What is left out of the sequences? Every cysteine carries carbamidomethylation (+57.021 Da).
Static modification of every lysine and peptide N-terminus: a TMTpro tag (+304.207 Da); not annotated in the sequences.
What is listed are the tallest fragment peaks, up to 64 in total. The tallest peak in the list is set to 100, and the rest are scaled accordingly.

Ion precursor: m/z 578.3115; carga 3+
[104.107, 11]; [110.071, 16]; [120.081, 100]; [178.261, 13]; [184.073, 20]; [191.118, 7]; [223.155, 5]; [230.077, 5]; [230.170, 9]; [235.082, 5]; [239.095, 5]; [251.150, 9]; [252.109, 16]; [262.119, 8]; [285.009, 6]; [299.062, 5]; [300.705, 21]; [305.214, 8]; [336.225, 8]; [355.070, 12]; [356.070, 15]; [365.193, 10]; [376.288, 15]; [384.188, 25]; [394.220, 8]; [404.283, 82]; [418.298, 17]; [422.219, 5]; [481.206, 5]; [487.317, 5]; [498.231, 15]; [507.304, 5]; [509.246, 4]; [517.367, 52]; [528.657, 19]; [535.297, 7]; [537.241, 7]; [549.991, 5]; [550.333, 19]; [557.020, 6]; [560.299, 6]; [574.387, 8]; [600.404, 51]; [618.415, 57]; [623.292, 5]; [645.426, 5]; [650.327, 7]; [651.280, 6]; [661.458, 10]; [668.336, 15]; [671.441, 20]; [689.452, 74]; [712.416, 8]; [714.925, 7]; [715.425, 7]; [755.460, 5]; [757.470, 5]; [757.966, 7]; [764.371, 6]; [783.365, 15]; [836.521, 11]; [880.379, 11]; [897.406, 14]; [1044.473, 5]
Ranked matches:
- VITAFNDGLNHLD 0.99
Theoretical neutral mass: 1731.9116 Da
Mass error: +0.6 ppm
Matched intensity: 68%
Cleavage: one end was not made by the enzyme
Labelled peaks:
[104.107, 11] <n/a>; [110.071, 16] <Imm-H>; [120.081, 100] <Imm-F>; [178.261, 13] <n/a>; [184.073, 20] <n/a>; [191.118, 7] <n/a>; [223.155, 5] <HL-CO internal>; [230.077, 5] <ND internal>; [230.170, 9] <n/a>; [235.082, 5] <n/a>; [239.095, 5] <n/a>; [251.150, 9] <HL internal>; [252.109, 16] <NH internal>; [262.119, 8] <FN internal>; [285.009, 6] <n/a>; [299.062, 5] <n/a>; [300.705, 21] <n/a>; [305.214, 8] <intact tag>; [336.225, 8] <n/a>; [355.070, 12] <n/a>; [356.070, 15] <n/a>; [365.193, 10] <LNH internal>; [376.288, 15] <a1>; [384.188, 25] <y3>; [394.220, 8] <n/a>; [404.283, 82] <b1>; [418.298, 17] <n/a>; [422.219, 5] <n/a>; [481.206, 5] <y4-NH3>; [487.317, 5] <n/a>; [498.231, 15] <y4>; [507.304, 5] <n/a>; [509.246, 4] <n/a>; [517.367, 52] <b2>; [528.657, 19] <n/a>; [535.297, 7] <n/a>; [537.241, 7] <n/a>; [549.991, 5] <n/a>; [550.333, 19] <n/a>; [557.020, 6] <n/a>; [560.299, 6] <n/a>; [574.387, 8] <n/a>; [600.404, 51] <b3-H2O>; [618.415, 57] <b3>; [623.292, 5] <n/a>; [645.426, 5] <n/a>; [650.327, 7] <y6-H2O>; [651.280, 6] <n/a>; [661.458, 10] <a4>; [668.336, 15] <y6>; [671.441, 20] <b4-H2O>; [689.452, 74] <b4>; [712.416, 8] <n/a>; [714.925, 7] <n/a>; [715.425, 7] <n/a>; [755.460, 5] <n/a>; [757.470, 5] <n/a>; [757.966, 7] <n/a>; [764.371, 6] <n/a>; [783.365, 15] <y7>; [836.521, 11] <b5>; [880.379, 11] <y8-NH3>; [897.406, 14] <y8>; [1044.473, 5] <y9>

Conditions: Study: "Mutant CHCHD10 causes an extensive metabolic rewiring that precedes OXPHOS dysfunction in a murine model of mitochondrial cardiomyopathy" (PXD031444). Species: Mus musculus. Experimental condition: material: heart. Protein cleavage by trypsin. Instrument: Orbitrap Fusion Lumos (fragmentation by HCD).